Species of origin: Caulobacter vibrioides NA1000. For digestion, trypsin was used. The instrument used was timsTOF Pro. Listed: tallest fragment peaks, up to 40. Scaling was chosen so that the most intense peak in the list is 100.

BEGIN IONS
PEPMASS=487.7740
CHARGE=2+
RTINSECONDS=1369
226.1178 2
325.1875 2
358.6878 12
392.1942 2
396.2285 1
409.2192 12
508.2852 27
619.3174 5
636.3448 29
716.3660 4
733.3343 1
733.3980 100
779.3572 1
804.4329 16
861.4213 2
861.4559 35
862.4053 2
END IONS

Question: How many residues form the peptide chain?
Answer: Residues: 9.

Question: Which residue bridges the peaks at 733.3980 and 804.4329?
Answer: The spacing of 71.0349 matches alanine (A), whose residue mass is 71.0371.

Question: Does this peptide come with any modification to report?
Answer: Negative.

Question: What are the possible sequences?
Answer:
1. IGAPQVAYR | 99%

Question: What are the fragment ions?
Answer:
ion	m/z
int PQ	226.1178
int PQV	325.1875
y6-NH3++	358.6878
y3-NH3	392.1942
y3	409.2192
y4	508.2852
y5-NH3	619.3174
y5	636.3448
y6-NH3	716.3660
y6	733.3980
y7	804.4329
y8	861.4559

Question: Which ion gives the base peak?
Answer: The ion y6 gives the peak at m/z 733.3980; it corresponds to the last 6 residues (PQVAYR), charge 1+.

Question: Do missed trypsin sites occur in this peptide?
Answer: No missed cleavages.

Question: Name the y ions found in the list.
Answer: y3, y4, y5, y6, y7 and y8.